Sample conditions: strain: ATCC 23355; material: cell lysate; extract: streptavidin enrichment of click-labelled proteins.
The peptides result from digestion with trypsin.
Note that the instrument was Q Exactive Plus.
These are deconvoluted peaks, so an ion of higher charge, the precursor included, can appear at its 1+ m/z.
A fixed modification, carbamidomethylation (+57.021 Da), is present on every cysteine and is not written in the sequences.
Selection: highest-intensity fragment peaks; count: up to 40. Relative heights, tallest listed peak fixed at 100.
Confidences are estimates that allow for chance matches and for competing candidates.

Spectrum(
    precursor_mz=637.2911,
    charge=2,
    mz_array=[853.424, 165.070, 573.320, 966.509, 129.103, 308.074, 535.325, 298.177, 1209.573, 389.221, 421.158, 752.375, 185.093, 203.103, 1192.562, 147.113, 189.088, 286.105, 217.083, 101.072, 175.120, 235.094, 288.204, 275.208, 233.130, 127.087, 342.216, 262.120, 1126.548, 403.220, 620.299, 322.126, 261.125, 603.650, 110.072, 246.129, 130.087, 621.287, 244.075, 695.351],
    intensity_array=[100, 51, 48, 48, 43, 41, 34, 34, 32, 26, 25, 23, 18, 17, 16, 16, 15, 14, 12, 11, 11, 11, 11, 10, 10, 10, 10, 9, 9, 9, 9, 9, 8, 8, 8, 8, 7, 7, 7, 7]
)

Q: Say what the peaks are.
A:
  129.103 y1-H2O
  130.087 y1-NH3
  147.113 y1
  233.130 int(PY-CO)
  244.075 b2-CH4SO
  261.125 int(PY)
  275.208 y2
  308.074 b2
  389.221 int(PYK)
  421.158 b3
  535.325 y4
  695.351 y5
  752.375 y6
  853.424 y7
  966.509 y8
  1126.548 y9

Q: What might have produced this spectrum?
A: M[+15.9949]CITGCPYKK
Probability: 99%

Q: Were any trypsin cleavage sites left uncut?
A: The missed-cleavage count is 1, with no cut after K9.

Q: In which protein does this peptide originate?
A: nitrate reductase (quinone) (narH, A0A144I235), residues 221 to 230.